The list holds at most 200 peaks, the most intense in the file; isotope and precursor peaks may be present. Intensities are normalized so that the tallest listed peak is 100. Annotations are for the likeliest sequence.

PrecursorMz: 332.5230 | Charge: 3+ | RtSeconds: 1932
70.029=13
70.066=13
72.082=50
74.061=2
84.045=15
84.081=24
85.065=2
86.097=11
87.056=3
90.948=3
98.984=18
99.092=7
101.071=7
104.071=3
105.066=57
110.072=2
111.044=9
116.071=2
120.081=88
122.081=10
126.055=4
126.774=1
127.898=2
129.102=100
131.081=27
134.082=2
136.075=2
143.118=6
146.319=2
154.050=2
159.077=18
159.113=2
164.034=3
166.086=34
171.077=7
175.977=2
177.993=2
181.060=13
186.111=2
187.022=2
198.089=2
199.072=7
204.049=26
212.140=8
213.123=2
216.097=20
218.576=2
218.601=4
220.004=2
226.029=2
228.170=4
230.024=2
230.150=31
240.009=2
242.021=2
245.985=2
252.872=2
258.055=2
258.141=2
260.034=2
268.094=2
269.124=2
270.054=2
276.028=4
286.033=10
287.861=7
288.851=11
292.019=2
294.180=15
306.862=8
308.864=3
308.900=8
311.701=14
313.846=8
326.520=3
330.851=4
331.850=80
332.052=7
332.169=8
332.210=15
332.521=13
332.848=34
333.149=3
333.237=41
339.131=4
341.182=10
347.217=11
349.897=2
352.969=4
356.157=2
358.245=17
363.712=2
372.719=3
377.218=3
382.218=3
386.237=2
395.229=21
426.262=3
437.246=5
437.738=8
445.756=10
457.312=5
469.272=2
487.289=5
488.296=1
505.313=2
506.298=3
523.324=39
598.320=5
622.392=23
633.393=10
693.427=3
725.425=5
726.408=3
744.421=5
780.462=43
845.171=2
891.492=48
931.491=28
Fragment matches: 166.086 y1+ +F, 294.180 y2+ +K, 395.229 y3+ +T, 523.324 y4+ +K, 622.392 y5+ +V, 311.701 y5++, 693.427 y6+ +A, 347.217 y6++, 780.462 y7+ +S, 216.097 b2+ +SQ, 377.218 y3-H2O+, 505.313 y4-H2O+, 506.298 y4-NH3+, 382.218 y7-NH3++, 891.492 y8-NH3+, 445.756 y8-H2O++, 198.089 b2-H2O+, 199.072 b2-NH3+, 356.157 b4-H2O+, 326.520 p-H2O+++, 332.521 p+++, 358.245 internal-KTK, 386.237 internal-SAVK, 457.312 internal-VKTK, 72.082 Imm-V, 74.061 Imm-T, 84.045 Imm-Q-NH3, 84.081 Imm-K-NH3, 101.071 Imm-Q, 120.081 Imm-F
Top candidate: SQSAVKTKF 99%
Modifications: none
Elemental formula: C44H74N12O14
Theoretical neutral mass: 994.5447 Da
Precursor error: +2.4 ppm
Explained intensity: 39%
Bonds covered: 7 of 8
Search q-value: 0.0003
Measured neutral mass: 994.547 Da

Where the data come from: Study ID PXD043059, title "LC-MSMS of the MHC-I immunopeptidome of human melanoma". Taxonomy: Homo sapiens. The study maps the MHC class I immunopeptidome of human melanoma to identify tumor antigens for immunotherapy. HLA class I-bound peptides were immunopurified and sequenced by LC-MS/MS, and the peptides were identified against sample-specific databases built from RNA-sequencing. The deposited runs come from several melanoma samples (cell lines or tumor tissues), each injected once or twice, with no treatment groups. Sample details: extract: MHC class I immunoprecipitated peptides. Digestion: none; peptides measured without protease treatment. Instrument of acquisition: orbitrap.